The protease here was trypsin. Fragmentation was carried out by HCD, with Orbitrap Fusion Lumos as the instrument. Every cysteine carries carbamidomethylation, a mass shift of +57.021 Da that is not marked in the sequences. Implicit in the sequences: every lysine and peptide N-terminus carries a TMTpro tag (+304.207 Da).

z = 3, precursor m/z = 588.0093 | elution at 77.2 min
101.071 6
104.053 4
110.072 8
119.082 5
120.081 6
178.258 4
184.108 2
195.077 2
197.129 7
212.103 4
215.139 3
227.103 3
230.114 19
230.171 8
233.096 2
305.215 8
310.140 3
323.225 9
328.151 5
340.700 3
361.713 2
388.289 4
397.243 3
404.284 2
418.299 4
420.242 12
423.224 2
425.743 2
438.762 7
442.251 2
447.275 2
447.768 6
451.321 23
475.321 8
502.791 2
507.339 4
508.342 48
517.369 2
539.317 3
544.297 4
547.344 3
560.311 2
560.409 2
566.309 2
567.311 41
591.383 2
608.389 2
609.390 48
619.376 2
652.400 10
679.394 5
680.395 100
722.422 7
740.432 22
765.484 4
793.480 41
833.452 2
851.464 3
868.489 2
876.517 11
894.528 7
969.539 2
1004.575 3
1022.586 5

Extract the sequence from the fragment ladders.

A neutral mass of 1761.006 Da follows from the precursor at m/z 588.0093 with charge 3+.

Beginning at water plus a proton (19.018), read the y ions from the C-terminus:
y1 451.321: +432.303 = K(+304.21)
y2 508.342: +57.021 = G
y3 609.390: +101.048 = T
y4 740.432: +131.042 = M
y5 868.489: +128.057 = Q
y6 969.539: +101.050 = T
Spacing between the final y ion and MH+: 792.47 = residues left unassigned

b ladder from the N-terminus, baseline proton = 1.007:
b1 420.242: +419.235 = D with the terminal +304.21
b2 567.311: +147.069 = F
b3 680.395: +113.084 = L/I
b4 793.480: +113.085 = L/I
b5 894.528: +101.048 = T
b6 1022.586: +128.058 = Q

The match is DFLITQMTGK (calculated mass 1760.999 Da). Telling L from I takes more than these masses.

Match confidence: 99%
What each peak is: 451.32 -> y1 | 508.34 -> y2 | 609.39 -> y3 | 740.43 -> y4 | 868.49 -> y5 | 969.54 -> y6 | 420.24 -> b1 | 567.31 -> b2 | 680.40 -> b3 | 793.48 -> b4 | 894.53 -> b5 | 1022.59 -> b6 | 591.38 -> y3-H2O | 722.42 -> y4-H2O | 361.71 -> y4-H2O++ | 851.46 -> y5-NH3 | 425.74 -> y5-H2O++ | 876.52 -> b5-H2O | 1004.58 -> b6-H2O | 539.32 -> a2 | 652.40 -> a3 | 765.48 -> a4 | 197.13 -> internal IT-H2O | 212.10 -> internal TQ-H2O | 215.14 -> internal IT | 230.11 -> internal TQ | 233.10 -> internal MT | 101.07 -> imm Q | 104.05 -> imm M | 120.08 -> imm F | 305.22 -> tag ion